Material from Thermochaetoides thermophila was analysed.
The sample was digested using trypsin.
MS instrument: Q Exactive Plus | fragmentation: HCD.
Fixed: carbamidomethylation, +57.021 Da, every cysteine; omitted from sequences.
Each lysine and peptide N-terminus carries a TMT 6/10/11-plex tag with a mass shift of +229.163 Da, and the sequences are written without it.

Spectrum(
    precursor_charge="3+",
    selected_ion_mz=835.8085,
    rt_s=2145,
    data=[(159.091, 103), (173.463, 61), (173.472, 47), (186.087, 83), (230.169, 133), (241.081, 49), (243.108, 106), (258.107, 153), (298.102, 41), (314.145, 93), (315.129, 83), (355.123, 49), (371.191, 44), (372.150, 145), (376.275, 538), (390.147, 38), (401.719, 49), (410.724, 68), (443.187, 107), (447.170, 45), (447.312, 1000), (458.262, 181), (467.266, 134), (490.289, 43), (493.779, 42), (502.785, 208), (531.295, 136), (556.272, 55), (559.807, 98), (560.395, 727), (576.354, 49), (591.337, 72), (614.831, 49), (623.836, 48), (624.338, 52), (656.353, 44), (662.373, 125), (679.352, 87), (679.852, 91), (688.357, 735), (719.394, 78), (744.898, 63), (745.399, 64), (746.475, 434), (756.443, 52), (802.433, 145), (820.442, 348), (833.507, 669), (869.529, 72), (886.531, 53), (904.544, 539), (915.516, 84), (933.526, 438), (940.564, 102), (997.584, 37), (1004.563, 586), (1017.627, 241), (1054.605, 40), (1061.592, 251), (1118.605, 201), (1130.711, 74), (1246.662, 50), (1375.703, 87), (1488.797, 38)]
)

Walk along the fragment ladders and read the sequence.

With m/z 835.8085 and charge 3+, the precursor has a neutral mass of 2504.404 Da.

y ions in order from the C-terminus, measured from water plus a proton (19.018):
y1 376.275: +357.257 = K(+229.16)
y2 447.312: +71.037 = A
y3 560.395: +113.083 = L/I
y4 746.475: +186.080 = W
y5 833.507: +87.032 = S
y6 904.544: +71.037 = A
y7 1017.627: +113.083 = L/I
y8 1130.711: +113.084 = L/I
From the last y ion to the intact peptide (MH+): 1374.70 = a gap (residues unknown)

b series, N-terminal residue first, counted from a proton (1.007):
b2 490.289: +489.282 = a gap that could be L/I + M(+15.99), or P + Y, after taking off the terminal +229.16
b3 591.337: +101.048 = T
b4 662.373: +71.036 = A
b5 719.394: +57.021 = G
b6 820.442: +101.048 = T
b7 933.526: +113.084 = L/I
b8 1004.563: +71.037 = A
b9 1061.592: +57.029 = G
b10 1118.605: +57.013 = G
b11 1246.662: +128.057 = Q
b12 1375.703: +129.041 = E
b13 1488.797: +113.094 = L/I

Combined: [gap 489.282]TAGTLAGGQELLASWLAK. These steps give only the mass of each gap. I and L are not distinguished.

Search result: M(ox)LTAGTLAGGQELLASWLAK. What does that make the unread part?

(tmt)-M(ox)L accounts for the 489.282 gap (calc. 489.282).
The peptide's calculated mass is 2504.408 Da.

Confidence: very high, 99%
Assigned peaks:
159.09 → immonium W
186.09 → int(GQ)
230.17 → tag ion
243.11 → int(GGQ)
258.11 → int(QE)
314.15 → int(AGGQ)
315.13 → int(GQE)
371.19 → int(QEL)
372.15 → int(GGQE)
376.28 → y1
447.31 → y2
490.29 → b2
560.40 → y3
591.34 → b3
662.37 → b4
719.39 → b5
746.48 → y4
756.44 → b6-CH4SO
802.43 → b6-H2O
820.44 → b6
833.51 → y5
869.53 → b7-CH4SO
886.53 → y6-H2O
904.54 → y6
915.52 → b7-H2O
933.53 → b7
940.56 → b8-CH4SO
997.58 → b9-CH4SO
1004.56 → b8
1017.63 → y7
1054.61 → b10-CH4SO
1061.59 → b9
1118.61 → b10
1130.71 → y8
1246.66 → b11
1375.70 → b12
1488.80 → b13